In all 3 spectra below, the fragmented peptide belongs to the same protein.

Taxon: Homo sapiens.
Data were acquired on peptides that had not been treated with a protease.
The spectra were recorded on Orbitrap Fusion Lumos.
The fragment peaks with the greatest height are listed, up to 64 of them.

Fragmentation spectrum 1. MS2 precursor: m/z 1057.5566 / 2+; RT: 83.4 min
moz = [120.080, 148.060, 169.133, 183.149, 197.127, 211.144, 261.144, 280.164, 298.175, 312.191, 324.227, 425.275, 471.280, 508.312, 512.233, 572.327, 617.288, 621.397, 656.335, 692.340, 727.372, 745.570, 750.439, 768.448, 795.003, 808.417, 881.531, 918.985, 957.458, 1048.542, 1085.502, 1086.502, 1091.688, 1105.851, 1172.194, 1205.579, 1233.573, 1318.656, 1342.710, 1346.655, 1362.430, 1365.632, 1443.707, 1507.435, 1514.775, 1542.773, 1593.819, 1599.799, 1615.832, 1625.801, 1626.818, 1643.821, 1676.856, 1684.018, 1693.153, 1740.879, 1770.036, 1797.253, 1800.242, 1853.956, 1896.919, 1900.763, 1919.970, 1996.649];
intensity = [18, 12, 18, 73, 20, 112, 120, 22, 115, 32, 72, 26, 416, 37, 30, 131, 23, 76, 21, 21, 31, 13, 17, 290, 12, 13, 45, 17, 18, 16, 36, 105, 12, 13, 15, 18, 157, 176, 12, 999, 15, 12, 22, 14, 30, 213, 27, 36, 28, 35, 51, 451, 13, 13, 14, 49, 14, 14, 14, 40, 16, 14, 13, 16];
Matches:
1. GERAELATEEFLPVTPILE | 0.99
Peaks accounted for: y1 (148.060), y2 (261.144), y4 (471.280), y5 (572.327), y7 (768.448), y8 (881.531), b6 (656.335), b7 (727.372), b9 (957.458), b10 (1086.502), b11 (1233.573), b11^2 (617.288), b12 (1346.655), b13 (1443.707), b14 (1542.773), b15 (1643.821), b16 (1740.879), b17 (1853.956), y7-H2O (750.439), b15-H2O (1625.801), a11 (1205.579), a12 (1318.656), a14 (1514.775), a15 (1615.832), precursor-H2O^2 (1048.542), int PV-CO (169.133), int LP-CO (183.149), int PV (197.127), int LP (211.144), int PVT-H2O (280.164), int PVT (298.175), int TPI (312.191), int PIL (324.227), int TPIL (425.275), int PVTPI (508.312), int PVTPIL (621.397), imm F (120.080), b15-H2O+i (1626.818)

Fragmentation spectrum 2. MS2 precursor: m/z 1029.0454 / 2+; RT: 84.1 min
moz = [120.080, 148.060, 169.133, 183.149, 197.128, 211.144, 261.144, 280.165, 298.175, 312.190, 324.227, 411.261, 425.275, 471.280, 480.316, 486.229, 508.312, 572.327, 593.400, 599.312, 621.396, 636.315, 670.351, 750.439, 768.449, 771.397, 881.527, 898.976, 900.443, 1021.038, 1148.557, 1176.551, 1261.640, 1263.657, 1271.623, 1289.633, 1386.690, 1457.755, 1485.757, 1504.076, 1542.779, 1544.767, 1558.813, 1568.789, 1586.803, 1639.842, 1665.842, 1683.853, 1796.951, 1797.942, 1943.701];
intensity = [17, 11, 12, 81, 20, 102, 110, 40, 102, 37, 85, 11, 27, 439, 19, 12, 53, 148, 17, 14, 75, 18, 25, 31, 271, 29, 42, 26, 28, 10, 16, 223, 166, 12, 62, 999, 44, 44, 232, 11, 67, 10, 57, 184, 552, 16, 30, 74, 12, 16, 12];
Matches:
1. ERAELATEEFLPVTPILE | 0.99
Peaks accounted for: y1 (148.060), y2 (261.144), y4 (471.280), y5 (572.327), y7 (768.449), y8 (881.527), b4 (486.229), b5 (599.312), b6 (670.351), b7 (771.397), b8 (900.443), b10 (1176.551), b11 (1289.633), b12 (1386.690), b13 (1485.757), b14 (1586.803), b15 (1683.853), b16 (1796.951), b16^2 (898.976), y7-H2O (750.439), b11-H2O (1271.623), b11-H2O^2 (636.315), b14-H2O (1568.789), b15-H2O (1665.842), a10 (1148.557), a11 (1261.640), a13 (1457.755), a14 (1558.813), int PV-CO (169.133), int LP-CO (183.149), int PV (197.128), int LP (211.144), int PVT-H2O (280.165), int PVT (298.175), int TPI (312.190), int PIL (324.227), int LPVT (411.261), int TPIL (425.275), int PVTPI (508.312), int PVTPIL (621.396), imm F (120.080), b16+i (1797.942)

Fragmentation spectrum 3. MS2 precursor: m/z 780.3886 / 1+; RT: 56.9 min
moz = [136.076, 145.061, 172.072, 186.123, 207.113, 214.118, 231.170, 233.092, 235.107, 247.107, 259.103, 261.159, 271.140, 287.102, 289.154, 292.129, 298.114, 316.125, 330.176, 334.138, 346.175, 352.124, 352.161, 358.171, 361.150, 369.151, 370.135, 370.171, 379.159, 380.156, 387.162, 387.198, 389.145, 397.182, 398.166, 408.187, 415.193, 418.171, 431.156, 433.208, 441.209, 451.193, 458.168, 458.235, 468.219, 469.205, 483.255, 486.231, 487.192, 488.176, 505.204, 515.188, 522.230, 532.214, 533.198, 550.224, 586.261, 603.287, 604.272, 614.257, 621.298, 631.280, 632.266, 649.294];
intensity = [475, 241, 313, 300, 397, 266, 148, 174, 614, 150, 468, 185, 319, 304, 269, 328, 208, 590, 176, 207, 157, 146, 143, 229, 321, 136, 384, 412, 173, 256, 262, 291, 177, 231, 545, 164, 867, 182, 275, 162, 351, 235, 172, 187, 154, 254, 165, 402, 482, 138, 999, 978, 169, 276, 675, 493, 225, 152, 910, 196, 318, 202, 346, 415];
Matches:
1. YAGSGNVL | 0.98
Peaks accounted for: y2 (231.170), b2 (235.107), b3 (292.129), b4 (379.159), b6 (550.224), b7 (649.294), b4-H2O (361.150), b5-H2O (418.171), b6-H2O (532.214), b6-NH3 (533.198), b7-H2O (631.280), b7-NH3 (632.266), a2 (207.113), a6 (522.230), a7 (621.298), int SGN (259.103), int GNV (271.140), int GSGN (316.125), int SGNV (358.171), imm Y (136.076)

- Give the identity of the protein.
  26S proteasome non-ATPase regulatory subunit 2 (PSMD2, Q13200).

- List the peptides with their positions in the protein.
  YAGSGNVL (600-607), GERAELATEEFLPVTPILE (877-895), ERAELATEEFLPVTPILE (878-895).

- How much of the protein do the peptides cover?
  Covered: 27 of 908 residues = 3%.